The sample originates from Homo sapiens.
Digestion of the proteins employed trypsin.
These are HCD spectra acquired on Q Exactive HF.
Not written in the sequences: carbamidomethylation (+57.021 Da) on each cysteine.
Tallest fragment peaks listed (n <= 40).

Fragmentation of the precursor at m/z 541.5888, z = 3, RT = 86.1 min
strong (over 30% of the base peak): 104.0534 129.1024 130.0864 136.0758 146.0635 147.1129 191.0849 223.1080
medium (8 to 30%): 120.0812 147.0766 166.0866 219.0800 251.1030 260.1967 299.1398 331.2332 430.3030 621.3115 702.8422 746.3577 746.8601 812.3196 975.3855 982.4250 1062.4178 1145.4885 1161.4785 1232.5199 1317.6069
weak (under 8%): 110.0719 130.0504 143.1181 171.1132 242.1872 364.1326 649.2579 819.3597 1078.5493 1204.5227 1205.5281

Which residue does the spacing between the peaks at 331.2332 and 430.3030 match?
That is a gap of 99.0698, so it matches valine (V) (residue mass 99.0684).

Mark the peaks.
  147.11 y1+
  260.20 y2+
  331.23 y3+
  430.30 y4+
  1078.55 y9+
  621.31 y10++
  702.84 y11++
  746.36 y12++
  219.08 b2+
  129.10 y1-H2O+
  130.09 y1-NH3+
  242.19 y2-H2O+
  364.13 b3-H2O+
  191.08 a2+
  143.12 int(VA-CO)
  171.11 int(VA)
  223.11 int(SY-CO)
  251.10 int(SY)
  104.05 imm. M
  120.08 imm. F
  136.08 imm. Y
  746.86 y12++ M+1

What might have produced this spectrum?
MSYYFDRDDVALK (almost certain)

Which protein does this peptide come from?
Ferritin heavy chain (FTH1, P02794), residues 38 to 50.